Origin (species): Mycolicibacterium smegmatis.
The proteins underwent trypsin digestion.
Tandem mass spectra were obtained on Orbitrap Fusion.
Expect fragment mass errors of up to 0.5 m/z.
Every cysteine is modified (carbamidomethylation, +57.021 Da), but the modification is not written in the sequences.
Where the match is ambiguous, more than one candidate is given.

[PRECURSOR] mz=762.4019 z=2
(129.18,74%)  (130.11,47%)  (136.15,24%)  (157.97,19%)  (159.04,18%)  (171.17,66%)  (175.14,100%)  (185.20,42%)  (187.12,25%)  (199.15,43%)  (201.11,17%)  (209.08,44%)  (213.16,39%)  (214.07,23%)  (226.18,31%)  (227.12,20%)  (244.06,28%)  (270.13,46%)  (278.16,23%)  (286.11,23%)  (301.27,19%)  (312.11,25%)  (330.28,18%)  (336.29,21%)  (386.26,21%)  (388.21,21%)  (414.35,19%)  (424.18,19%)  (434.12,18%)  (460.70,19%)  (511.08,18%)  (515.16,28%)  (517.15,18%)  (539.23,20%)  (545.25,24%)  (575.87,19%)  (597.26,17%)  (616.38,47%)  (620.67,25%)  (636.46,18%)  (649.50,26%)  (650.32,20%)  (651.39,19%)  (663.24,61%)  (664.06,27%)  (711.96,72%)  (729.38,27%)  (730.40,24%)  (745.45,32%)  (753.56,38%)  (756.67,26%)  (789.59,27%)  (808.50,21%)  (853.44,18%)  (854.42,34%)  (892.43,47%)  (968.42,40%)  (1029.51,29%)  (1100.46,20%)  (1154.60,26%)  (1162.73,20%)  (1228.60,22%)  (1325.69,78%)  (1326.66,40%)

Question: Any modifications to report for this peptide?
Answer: No modification to report.

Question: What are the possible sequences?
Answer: TPPGAAHYLAAAIDR (secure, 99%)

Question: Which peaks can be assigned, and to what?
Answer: 175.14 y1 | 545.25 y5 | 616.38 y6 | 729.38 y7 | 892.43 y8 | 1029.51 y9 | 1100.46 y10 | 1228.60 y12 | 1325.69 y13 | 663.24 y13(2+) | 711.96 y14(2+) | 199.15 b2 | 424.18 b5 | 386.26 y3-NH3 | 1154.60 y11-NH3 | 278.16 b3-H2O | 171.17 a2 | 753.56 p-H2O(2+) | 136.15 Y immonium | 1326.66 y13+i